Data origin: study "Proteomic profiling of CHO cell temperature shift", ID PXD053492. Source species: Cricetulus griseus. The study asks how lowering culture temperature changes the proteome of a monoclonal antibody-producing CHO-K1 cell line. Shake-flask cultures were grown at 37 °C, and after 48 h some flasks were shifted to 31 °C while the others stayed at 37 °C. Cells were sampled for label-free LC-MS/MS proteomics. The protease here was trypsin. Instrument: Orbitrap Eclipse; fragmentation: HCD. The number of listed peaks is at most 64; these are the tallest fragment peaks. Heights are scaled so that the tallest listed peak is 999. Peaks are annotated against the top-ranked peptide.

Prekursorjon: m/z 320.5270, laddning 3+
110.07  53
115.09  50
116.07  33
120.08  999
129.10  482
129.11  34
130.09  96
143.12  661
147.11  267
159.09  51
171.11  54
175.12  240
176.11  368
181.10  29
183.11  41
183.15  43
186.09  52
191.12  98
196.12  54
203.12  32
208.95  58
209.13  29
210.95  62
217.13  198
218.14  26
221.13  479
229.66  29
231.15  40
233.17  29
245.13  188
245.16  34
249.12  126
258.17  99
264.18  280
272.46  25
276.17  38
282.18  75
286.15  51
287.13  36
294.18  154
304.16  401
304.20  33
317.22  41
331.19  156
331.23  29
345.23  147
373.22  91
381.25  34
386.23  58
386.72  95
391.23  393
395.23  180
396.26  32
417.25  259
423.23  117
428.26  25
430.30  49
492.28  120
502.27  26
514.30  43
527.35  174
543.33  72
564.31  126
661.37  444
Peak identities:
175.12  y1
304.16  y2
417.25  y3
209.13  y3^2
564.31  y4
661.37  y5
331.19  y5^2
221.13  y5^3
395.23  y6^2
171.11  b2
396.26  b4
543.33  b5
286.15  y2-H2O
287.13  y2-NH3
386.23  y6-H2O^2
386.72  y6-NH3^2
282.18  b3-NH3
143.12  a2
217.13  int. PF-CO
245.13  int. PF
373.22  int. KPF
120.08  Imm-F
129.11  Imm-R
Candidate: GIKPFLER (confidence 99%)
Molecular formula: C45H74N12O11
Calculated mass: 958.5600 Da
Precursor error: -0.9 ppm
Bond coverage: 6 of 7
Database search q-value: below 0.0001
Stretches of unproven order: G1-I2